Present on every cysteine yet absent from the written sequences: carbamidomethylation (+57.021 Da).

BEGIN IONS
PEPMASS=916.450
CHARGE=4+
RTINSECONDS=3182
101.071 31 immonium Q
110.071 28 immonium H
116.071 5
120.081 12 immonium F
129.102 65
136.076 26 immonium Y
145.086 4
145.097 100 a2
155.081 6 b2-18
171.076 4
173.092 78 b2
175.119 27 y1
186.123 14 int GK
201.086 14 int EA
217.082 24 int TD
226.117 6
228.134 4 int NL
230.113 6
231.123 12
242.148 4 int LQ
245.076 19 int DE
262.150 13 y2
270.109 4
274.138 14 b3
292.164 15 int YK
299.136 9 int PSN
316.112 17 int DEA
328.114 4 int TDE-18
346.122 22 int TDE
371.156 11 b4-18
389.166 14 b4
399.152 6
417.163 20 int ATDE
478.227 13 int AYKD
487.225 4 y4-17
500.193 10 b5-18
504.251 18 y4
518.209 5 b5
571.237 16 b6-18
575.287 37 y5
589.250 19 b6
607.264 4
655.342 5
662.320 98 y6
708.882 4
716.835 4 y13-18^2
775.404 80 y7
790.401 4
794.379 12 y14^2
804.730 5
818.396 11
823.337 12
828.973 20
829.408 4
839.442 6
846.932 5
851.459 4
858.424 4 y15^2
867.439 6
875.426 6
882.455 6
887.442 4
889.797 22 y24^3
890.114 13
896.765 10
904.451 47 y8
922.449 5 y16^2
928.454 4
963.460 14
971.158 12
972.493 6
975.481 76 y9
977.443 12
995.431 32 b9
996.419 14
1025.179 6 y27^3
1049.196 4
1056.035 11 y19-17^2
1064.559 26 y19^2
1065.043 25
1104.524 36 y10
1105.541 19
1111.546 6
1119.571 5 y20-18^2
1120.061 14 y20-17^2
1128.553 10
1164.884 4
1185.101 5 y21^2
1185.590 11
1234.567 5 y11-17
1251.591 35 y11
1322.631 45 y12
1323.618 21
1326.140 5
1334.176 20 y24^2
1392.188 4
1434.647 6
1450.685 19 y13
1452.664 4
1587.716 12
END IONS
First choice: TATDEAYKDPSNLQGKVQKHQAFEAELSANQSR as its M+1 isotope
Conf.: very weak, 35%
Competing matches: TATDEAYKDPSN(+0.98)LQGKVQKHQAFEAELSANQSR (very weak, 25%); TATDEAYKDPSNLQGKVQ(+0.98)KHQAFEAELSANQSR (very weak, 15%); TATDEAYKDPSNLQ(+0.98)GKVQKHQAFEAELSANQSR (very weak, 15%)
Protein: Spectrin alpha chain, non-erythrocytic 1 (SPTAN1, Q13813)
Protein positions: 595-627
Taxon: Homo sapiens
Observed mass: 3661.771 Da (M+1 peak)

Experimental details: Sampled organism(s): Homo sapiens. Proteolysis was carried out with trypsin. The fragments were produced by HCD.